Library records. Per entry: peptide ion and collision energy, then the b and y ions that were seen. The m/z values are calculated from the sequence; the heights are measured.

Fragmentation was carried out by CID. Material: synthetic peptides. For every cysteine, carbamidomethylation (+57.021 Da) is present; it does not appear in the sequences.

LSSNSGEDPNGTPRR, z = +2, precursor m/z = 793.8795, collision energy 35
288.155[1] "b3"
331.220[1] "y2"
399.222[63] "y7 2+"
402.198[9] "b4"
428.273[7] "y3"
456.736[10] "y8 2+"
489.230[12] "b5"
521.257[1] "y9 2+"
529.320[9] "y4"
546.252[5] "b6"
549.768[7] "y10 2+"
586.342[14] "y5"
593.284[7] "y11 2+"
650.305[7] "y12 2+"
675.294[14] "b7"
693.821[25] "y13 2+"
700.385[3] "y6"
737.337[100] "y14 2+"
790.321[1] "b8"
797.438[18] "y7"
887.374[1] "b9"
912.465[17] "y8"
1001.417[3] "b10"
1041.507[1] "y9"
1058.438[1] "b11"
1098.529[1] "y10"
1159.486[3] "b12"
1185.561[1] "y11"
1299.604[1] "y12"
1386.636[1] "y13"
1412.640[10] "b14"

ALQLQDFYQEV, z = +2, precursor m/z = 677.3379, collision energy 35
247.129[7] "y2"
313.187[23] "b3"
375.187[31] "y3"
426.271[24] "b4"
538.251[46] "y4"
554.330[100] "b5"
669.357[39] "b6"
685.319[5] "y5"
800.346[68] "y6"
816.425[52] "b7"
928.405[22] "y7"
979.488[50] "b8"
1041.489[13] "y8"
1107.547[41] "b9"
1169.547[1] "y9"
1236.589[17] "b10"

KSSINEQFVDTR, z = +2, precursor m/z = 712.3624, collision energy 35
216.134[1] "b2"
276.167[76] "y2"
303.166[1] "b3"
330.172[1] "b6 2+"
383.198[1] "y6 2+"
391.194[6] "y3"
394.201[1] "b7 2+"
416.250[2] "b4"
467.735[1] "b8 2+"
490.262[7] "y4"
504.741[1] "y8 2+"
517.269[1] "b9 2+"
530.293[2] "b5"
574.783[1] "b10 2+"
604.799[1] "y10 2+"
625.307[1] "b11 2+"
637.330[10] "y5"
648.315[12] "y11 2+"
659.336[7] "b6"
765.389[12] "y6"
787.394[4] "b7"
894.432[8] "y7"
934.463[4] "b8"
1008.474[19] "y8"
1033.531[6] "b9"
1121.559[3] "y9"
1148.558[100] "b10"
1208.591[12] "y10"
1249.606[2] "b11"
1295.623[18] "y11"

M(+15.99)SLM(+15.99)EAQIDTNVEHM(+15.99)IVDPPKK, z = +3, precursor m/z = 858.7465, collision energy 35
275.208[2] "y2"
342.208[1] "y6 2+"
348.159[2] "b3"
372.261[3] "y3"
469.313[76] "y4"
472.268[5] "y8 2+"
495.194[5] "b4"
540.797[3] "y9 2+"
584.340[4] "y5"
605.318[2] "y10 2+"
624.237[4] "b5"
683.409[2] "y6"
695.274[7] "b6"
796.493[7] "y7"
816.356[11] "b14 2+"
823.332[15] "b7"
876.453[6] "y15 2+"
889.873[2] "b15 2+"
936.417[10] "b8"
940.483[11] "y16 2+"
943.528[3] "y8"
946.415[6] "b16 2+"
976.001[12] "y17 2+"
995.950[6] "b17 2+"
1040.523[12] "y18 2+"
1051.443[4] "b9"
1053.463[100] "b18 2+"
1080.587[1] "y9"
1101.989[3] "b19 2+"
1114.040[19] "y19 2+"
1152.491[3] "b10"
1170.582[17] "y20 2+"
1209.630[1] "y10"
1214.563[7] "b21 2+"
1266.534[2] "b11"
1365.603[2] "b12"
1494.645[1] "b13"

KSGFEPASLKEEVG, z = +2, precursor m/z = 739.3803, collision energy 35
216.134[1] "b2"
273.156[1] "b3"
304.150[1] "y3"
359.182[1] "b7 2+"
381.206[1] "y7 2+"
420.224[4] "b4"
433.193[1] "y4"
459.240[1] "b9 2+"
465.251[1] "y9 2+"
523.287[2] "b10 2+"
549.267[35] "b5"
561.288[9] "y5"
587.809[15] "b11 2+"
603.306[1] "y11 2+"
631.817[1] "y12 2+"
646.320[3] "b6"
652.330[48] "b12 2+"
674.372[4] "y6"
675.333[4] "y13 2+"
701.864[100] "b13 2+"
717.357[14] "b7"
761.404[4] "y7"
804.389[10] "b8"
832.441[1] "y8"
917.473[35] "b9"
929.494[39] "y9"
1045.568[18] "b10"
1058.536[4] "y10"
1174.610[4] "b11"
1205.605[1] "y11"
1262.626[4] "y12"
1303.653[1] "b12"
1349.658[11] "y13"

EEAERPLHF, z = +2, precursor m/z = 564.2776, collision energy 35
166.086[2] "y1"
257.145[1] "y4 2+"
259.092[3] "b2"
303.145[13] "y2"
308.140[1] "b5 2+"
330.130[1] "b3"
335.195[2] "y5 2+"
356.667[1] "b6 2+"
413.209[1] "b7 2+"
416.229[9] "y3"
435.235[17] "y7 2+"
459.172[35] "b4"
481.738[100] "b8 2+"
499.756[13] "y8 2+"
513.282[10] "y4"
615.273[9] "b5"
669.383[8] "y5"
712.326[1] "b6"
798.426[4] "y6"
825.410[19] "b7"
869.463[11] "y7"
962.469[3] "b8"
998.505[1] "y8"

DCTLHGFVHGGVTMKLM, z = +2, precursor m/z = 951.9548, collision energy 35
276.065[1] "b2"
377.113[3] "b3"
391.237[3] "y3"
418.722[1] "y8 2+"
465.711[1] "b8 2+"
487.252[1] "y9 2+"
490.197[2] "b4"
522.278[3] "y4"
534.240[2] "b9 2+"
562.751[1] "b10 2+"
591.261[3] "b11 2+"
610.320[4] "y11 2+"
623.326[6] "y5"
627.255[17] "b5"
638.831[1] "y12 2+"
640.796[3] "b12 2+"
684.277[7] "b6"
691.320[8] "b13 2+"
707.360[10] "y13 2+"
722.394[3] "y6"
756.840[14] "b14 2+"
763.902[11] "y14 2+"
779.415[3] "y7"
814.426[8] "y15 2+"
820.887[37] "b15 2+"
831.345[12] "b7"
836.437[11] "y8"
877.429[100] "b16 2+"
894.441[46] "y16 2+"
930.414[26] "b8"

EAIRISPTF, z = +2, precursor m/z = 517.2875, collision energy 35
166.086[14] "y1"
201.087[2] "b2"
267.134[4] "y2"
292.182[1] "b5 2+"
314.171[1] "b3"
335.698[1] "b6 2+"
360.706[1] "y6 2+"
364.187[100] "y3"
384.224[2] "b7 2+"
417.248[3] "y7 2+"
434.748[18] "b8 2+"
451.219[24] "y4"
470.272[5] "b4"
564.303[5] "y5"
583.356[12] "b5"
670.388[55] "b6"
720.404[6] "y6"
767.441[1] "b7"
833.488[5] "y7"
868.489[22] "b8"
904.525[1] "y8"

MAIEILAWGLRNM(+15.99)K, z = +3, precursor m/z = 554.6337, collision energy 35
203.085[8] "b2"
282.650[1] "y4 2+"
294.148[4] "y2"
316.169[4] "b3"
339.192[1] "y5 2+"
367.703[2] "y6 2+"
408.191[1] "y3"
445.212[3] "b4"
460.742[3] "y7 2+"
496.261[8] "y8 2+"
552.803[1] "y9 2+"
558.296[1] "b5"
564.292[1] "y4"
609.345[18] "y10 2+"
627.855[1] "b11 2+"
671.380[2] "b6"
673.866[45] "y11 2+"
677.376[1] "y5"
684.876[3] "b12 2+"
730.408[100] "y12 2+"
734.398[2] "y6"
742.417[1] "b7"
758.394[1] "b13 2+"
765.927[51] "y13 2+"
920.477[1] "y7"
928.496[1] "b8"
985.518[1] "b9"
991.514[1] "y8"

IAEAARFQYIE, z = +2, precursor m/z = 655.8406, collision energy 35
185.128[1] "b2"
261.145[12] "y2"
314.171[2] "b3"
380.211[1] "b7 2+"
385.208[2] "b4"
424.208[14] "y3"
428.222[1] "y6 2+"
444.240[2] "b8 2+"
456.245[2] "b5"
463.740[1] "y7 2+"
499.259[1] "y8 2+"
525.772[100] "b9 2+"
552.266[5] "y4"
563.780[5] "y9 2+"
582.314[86] "b10 2+"
599.299[1] "y10 2+"
612.346[10] "b6"
699.335[5] "y5"
759.415[6] "b7"
855.436[6] "y6"
887.473[35] "b8"
926.473[5] "y7"
997.510[4] "y8"
1050.537[50] "b9"
1126.553[4] "y9"
1163.621[10] "b10"
1197.590[1] "y10"

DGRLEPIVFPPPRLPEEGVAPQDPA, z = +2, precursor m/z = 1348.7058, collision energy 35
430.193[1] "y4"
442.241[9] "b4"
527.246[17] "y5"
571.283[89] "b5"
598.283[7] "y6"
659.861[2] "b12 2+"
668.336[3] "b6"
689.852[3] "y13 2+"
697.352[7] "y7"
737.912[8] "b13 2+"
738.378[13] "y14 2+"
754.373[8] "y8"
781.420[11] "b7"
794.454[7] "b14 2+"
880.489[29] "b8"
883.416[7] "y9"
958.499[43] "y18 2+"
1000.534[45] "b18 2+"
1012.458[10] "y10"
1015.041[12] "y19 2+"
1027.557[100] "b9"
1050.068[4] "b19 2+"
1063.568[10] "y20 2+"
1109.511[8] "y11"
1124.610[10] "b10"
1184.631[17] "y22 2+"
1221.663[8] "b11"
1222.595[14] "y12"
1262.682[5] "y23 2+"
1304.182[8] "b24 2+"
1318.715[15] "b12"
1378.696[2] "y13"
1474.817[8] "b13"
1475.749[18] "y14"
1572.802[16] "y15"
1587.901[6] "b14"
1669.854[31] "y16"
1684.953[1] "b15"
1813.996[7] "b16"
1816.923[10] "y17"
1915.991[4] "y18"
1943.039[24] "b17"
2000.060[1] "b18"

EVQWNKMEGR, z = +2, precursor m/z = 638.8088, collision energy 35
229.118[3] "b2"
232.140[54] "y2"
310.663[1] "y5 2+"
357.177[15] "b3"
361.183[26] "y3"
367.684[1] "y6 2+"
393.201[1] "b6 2+"
460.724[15] "y7 2+"
492.223[59] "y4"
523.242[5] "b8 2+"
524.753[60] "y8 2+"
543.256[9] "b4"
551.753[4] "b9 2+"
574.287[62] "y9 2+"
620.318[89] "y5"
657.299[6] "b5"
734.361[74] "y6"
785.394[4] "b6"
916.435[8] "b7"
920.441[100] "y7"
1045.477[42] "b8"
1048.499[26] "y8"
1102.499[7] "b9"
1147.568[2] "y9"

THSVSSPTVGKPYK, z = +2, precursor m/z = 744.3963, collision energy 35
239.114[32] "b2"
310.176[3] "y2"
326.146[14] "b3"
348.669[1] "b7 2+"
407.229[54] "y3"
425.214[7] "b4"
445.261[1] "y8 2+"
477.238[1] "b10 2+"
512.246[6] "b5"
532.293[2] "y10 2+"
535.324[3] "y4"
541.285[1] "b11 2+"
589.812[1] "b12 2+"
592.345[20] "y5"
599.278[15] "b6"
625.343[20] "y12 2+"
671.344[14] "b13 2+"
691.414[11] "y6"
693.872[21] "y13 2+"
696.331[4] "b7"
792.461[2] "y7"
797.379[3] "b8"
889.514[47] "y8"
896.447[23] "b9"
953.469[6] "b10"
976.546[30] "y9"
1063.578[74] "y10"
1081.564[40] "b11"
1162.647[43] "y11"
1178.616[1] "b12"
1249.679[100] "y12"
1341.680[2] "b13"

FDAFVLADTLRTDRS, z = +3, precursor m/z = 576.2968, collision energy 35
189.093[1] "y3 2+"
262.151[5] "y2"
263.103[25] "b2"
317.667[1] "y5 2+"
334.140[21] "b3"
374.209[1] "y6 2+"
377.178[1] "y3"
424.733[19] "y7 2+"
478.226[2] "y4"
481.208[12] "b4"
482.246[14] "y8 2+"
517.765[26] "y9 2+"
580.277[1] "b5"
623.841[100] "y11 2+"
634.327[1] "y5"
693.361[6] "b6"
697.375[88] "y12 2+"
732.894[93] "y13 2+"
733.370[80] "b13 2+"
747.411[1] "y6"
764.398[3] "b7"
790.407[22] "y14 2+"
848.458[1] "y7"
879.425[1] "b8"
963.485[1] "y8"
980.472[1] "b9"
1034.522[1] "y9"
1093.556[1] "b10"